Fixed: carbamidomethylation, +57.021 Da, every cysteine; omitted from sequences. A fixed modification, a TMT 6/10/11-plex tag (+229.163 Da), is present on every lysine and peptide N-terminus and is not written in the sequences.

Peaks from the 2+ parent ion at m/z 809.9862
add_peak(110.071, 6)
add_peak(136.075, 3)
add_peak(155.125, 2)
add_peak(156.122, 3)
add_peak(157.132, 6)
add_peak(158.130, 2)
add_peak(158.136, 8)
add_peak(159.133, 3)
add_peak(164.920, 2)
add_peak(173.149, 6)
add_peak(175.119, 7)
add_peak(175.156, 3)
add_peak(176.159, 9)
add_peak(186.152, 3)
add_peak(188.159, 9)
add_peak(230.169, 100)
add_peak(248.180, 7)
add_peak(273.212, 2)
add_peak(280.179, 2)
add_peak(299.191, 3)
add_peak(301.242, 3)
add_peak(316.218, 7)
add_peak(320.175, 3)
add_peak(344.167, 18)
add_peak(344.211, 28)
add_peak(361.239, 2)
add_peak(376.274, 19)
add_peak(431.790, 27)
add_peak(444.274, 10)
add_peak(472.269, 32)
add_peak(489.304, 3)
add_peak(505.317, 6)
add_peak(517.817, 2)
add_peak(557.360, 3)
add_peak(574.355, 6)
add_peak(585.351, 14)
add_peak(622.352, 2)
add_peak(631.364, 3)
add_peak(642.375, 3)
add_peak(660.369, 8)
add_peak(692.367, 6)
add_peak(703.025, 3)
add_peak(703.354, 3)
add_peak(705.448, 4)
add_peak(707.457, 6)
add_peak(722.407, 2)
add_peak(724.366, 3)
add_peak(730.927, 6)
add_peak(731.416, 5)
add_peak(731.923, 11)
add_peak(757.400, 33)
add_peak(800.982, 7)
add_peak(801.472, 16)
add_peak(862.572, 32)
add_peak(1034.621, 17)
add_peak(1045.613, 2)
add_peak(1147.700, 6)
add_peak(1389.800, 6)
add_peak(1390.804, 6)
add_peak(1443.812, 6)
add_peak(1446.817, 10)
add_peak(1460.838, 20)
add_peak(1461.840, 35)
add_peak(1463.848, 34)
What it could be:
1. NQIGDKEK (almost certain)
Modified residues: only the fixed ones
Elemental formula: C62[13C]12H126N15[15N]3O21
Calculated monoisotopic mass: 1617.9659 Da
Intensity explained: 52%
Bond coverage: 7 of 7
Precursor neutral mass: 1617.958 Da
What each peak is: 230.169: intact tag; 757.400: b5; 472.269: b2; 862.572: y3; 344.211: b1; 376.274: y1; 1034.621: y5; 801.472: precursor-NH3^2; 585.351: b3; 444.274: a2; 316.218: a1; 800.982: precursor-H2O^2; 1147.700: y6; 505.317: y2; 574.355: y6^2; 489.304: y4^2; 642.375: b4; 557.360: a3; 622.352: b7^2; 517.817: y5^2

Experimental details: This sample is of Mus musculus origin. Experimental condition: material: CD4+ T cell blasts; extract: streptavidin affinity purification; mixed: p110δ-AviTag vs control pull-down, unstimulated vs TCR-stimulated. Protease for the digest: trypsin. The fragmentation method was HCD, and the measurements were made on Q Exactive Plus.